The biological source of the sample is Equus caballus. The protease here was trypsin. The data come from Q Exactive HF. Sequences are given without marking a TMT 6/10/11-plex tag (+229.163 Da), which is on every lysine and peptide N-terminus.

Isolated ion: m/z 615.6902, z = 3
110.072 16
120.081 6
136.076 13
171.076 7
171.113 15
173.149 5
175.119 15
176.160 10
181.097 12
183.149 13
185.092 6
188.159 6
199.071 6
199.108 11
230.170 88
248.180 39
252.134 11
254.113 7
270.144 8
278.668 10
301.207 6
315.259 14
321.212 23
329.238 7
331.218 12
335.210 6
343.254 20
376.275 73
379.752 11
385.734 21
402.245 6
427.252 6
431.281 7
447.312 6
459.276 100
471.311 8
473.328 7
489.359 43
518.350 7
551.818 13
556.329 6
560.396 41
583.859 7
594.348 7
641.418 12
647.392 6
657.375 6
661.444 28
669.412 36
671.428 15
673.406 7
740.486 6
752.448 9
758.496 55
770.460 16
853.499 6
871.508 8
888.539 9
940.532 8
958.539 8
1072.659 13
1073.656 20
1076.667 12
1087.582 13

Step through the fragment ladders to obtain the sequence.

Precursor m/z = 615.6902, charge = 3+, neutral mass = 1844.049 Da.

Stepping through the y ions from the C-terminus, beginning from water plus a proton (19.018):
y1 376.275: +357.257 = K(+229.16)
y2 489.359: +113.084 = L/I
y3 560.396: +71.037 = A
y4 661.444: +101.048 = T
y5 758.496: +97.052 = P
From the end of the y ladder to the whole peptide (MH+): 1086.56 = residues left unassigned

Series: b; read from: N-terminus; start: a proton (1.007):
b1 331.218: +330.211 = T with the terminal +229.16
b2 459.276: +128.058 = Q
b3 556.329: +97.053 = P
b4 669.412: +113.083 = L/I
b5 770.460: +101.048 = T
b6 871.508: +101.048 = T
b7 958.539: +87.031 = S
b8 1087.582: +129.043 = E

Peptide matched to the spectrum: TQPITTSEPTAIK, computed mass 1844.066 Da. The masses do not tell L from I, so that choice is not read from the ladders.

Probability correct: 99%
What each peak is: 459.276 b(2), 230.170 tag ion, 376.275 y(1), 758.496 y(5), 489.359 y(2), 560.396 y(3), 669.412 b(4), 661.444 y(4), 770.460 b(5), 171.113 int. PT-CO, 1087.582 b(8), 181.097 int. PT-H2O, 331.218 b(1), 641.418 a(4), 379.752 y(5)(2+), 199.108 int. PT, 252.134 int. PTA-H2O, 752.448 b(5)-H2O, 270.144 int. PTA, 871.508 b(6), 940.532 b(7)-H2O, 958.539 b(7), 431.281 a(2), 556.329 b(3), 740.486 y(5)-H2O, 853.499 b(6)-H2O